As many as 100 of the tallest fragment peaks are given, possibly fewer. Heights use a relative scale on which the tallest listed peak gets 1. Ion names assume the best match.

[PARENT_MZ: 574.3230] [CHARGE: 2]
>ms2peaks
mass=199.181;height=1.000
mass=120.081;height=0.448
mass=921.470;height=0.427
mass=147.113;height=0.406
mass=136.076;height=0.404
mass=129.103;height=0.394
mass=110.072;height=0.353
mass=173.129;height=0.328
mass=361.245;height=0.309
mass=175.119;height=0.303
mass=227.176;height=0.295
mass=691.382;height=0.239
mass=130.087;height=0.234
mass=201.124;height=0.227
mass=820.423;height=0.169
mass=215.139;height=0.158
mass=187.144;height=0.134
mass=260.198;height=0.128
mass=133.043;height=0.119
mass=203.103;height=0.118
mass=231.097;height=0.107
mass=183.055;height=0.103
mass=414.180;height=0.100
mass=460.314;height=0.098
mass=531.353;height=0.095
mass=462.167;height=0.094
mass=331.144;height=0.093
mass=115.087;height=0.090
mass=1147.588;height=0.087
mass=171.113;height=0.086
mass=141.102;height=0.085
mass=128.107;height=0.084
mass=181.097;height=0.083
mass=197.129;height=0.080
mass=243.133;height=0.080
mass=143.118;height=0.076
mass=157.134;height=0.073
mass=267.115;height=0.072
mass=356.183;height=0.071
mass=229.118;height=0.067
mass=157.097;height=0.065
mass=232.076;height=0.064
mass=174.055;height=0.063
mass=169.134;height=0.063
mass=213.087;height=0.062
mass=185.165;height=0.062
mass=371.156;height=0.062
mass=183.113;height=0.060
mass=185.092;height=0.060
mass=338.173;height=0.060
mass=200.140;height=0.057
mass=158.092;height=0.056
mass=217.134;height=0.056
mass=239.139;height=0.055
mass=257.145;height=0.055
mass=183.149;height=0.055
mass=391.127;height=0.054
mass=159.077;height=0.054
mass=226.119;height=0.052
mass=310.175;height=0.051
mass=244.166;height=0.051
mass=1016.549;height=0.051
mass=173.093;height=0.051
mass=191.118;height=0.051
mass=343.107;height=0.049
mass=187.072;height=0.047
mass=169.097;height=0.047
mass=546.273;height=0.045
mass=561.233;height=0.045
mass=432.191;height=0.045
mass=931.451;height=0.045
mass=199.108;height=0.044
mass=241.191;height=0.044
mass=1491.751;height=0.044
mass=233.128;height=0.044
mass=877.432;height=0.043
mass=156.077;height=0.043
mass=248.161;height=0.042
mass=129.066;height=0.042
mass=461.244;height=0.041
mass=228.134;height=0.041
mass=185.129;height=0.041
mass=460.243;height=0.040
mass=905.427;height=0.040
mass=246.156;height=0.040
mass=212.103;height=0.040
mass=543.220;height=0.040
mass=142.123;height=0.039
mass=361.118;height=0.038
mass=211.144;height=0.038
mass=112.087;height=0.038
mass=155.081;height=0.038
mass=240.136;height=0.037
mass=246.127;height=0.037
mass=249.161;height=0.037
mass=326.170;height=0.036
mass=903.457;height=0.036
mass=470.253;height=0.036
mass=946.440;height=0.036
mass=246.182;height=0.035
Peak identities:
  147.113 y1 +K
  260.198 y2 +L
  361.245 y3 +T
  460.314 y4 +V
  531.353 y5 +A
  691.382 y6 +C[Carbamidomethyl]
  820.423 y7 +E
  921.470 y8 +T
  461.244 y8²⁺
  227.176 b2 +LL
  129.103 y1-H2O
  130.087 y1-NH3
  903.457 y8-H2O
  1016.549 y9-H2O
  199.181 a2
  331.144 internal-C[Carbamidomethyl]AV
  343.107 internal-EC[Carbamidomethyl]A-H2O
  361.118 internal-EC[Carbamidomethyl]A
  391.127 internal-TEC[Carbamidomethyl]
  432.191 internal-C[Carbamidomethyl]AVT
  462.167 internal-TEC[Carbamidomethyl]A
  133.043 immonium C(cam)
Proposed peptides: {"LLTEC[Carbamidomethyl]AVTLK": 0.99}
Modifications: carbamidomethylation on C5
Chemical formula: C50H90N12O16S
Calculated monoisotopic mass: 1146.6318 Da
Stretches of unproven order: none

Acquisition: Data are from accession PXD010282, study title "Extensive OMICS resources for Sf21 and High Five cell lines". Species in the dataset: Spodoptera frugiperda and Trichoplusia ni. Experimental condition: strain: Sf21; material: cells; extract: tryptic peptides, high pH reversed-phase prefractionated; method: MaxQuant Andromeda peak list, HCD FTMS. The enzyme used for digestion was trypsin. These are deconvoluted peaks, so an ion of higher charge, the precursor included, can appear at its 1+ m/z.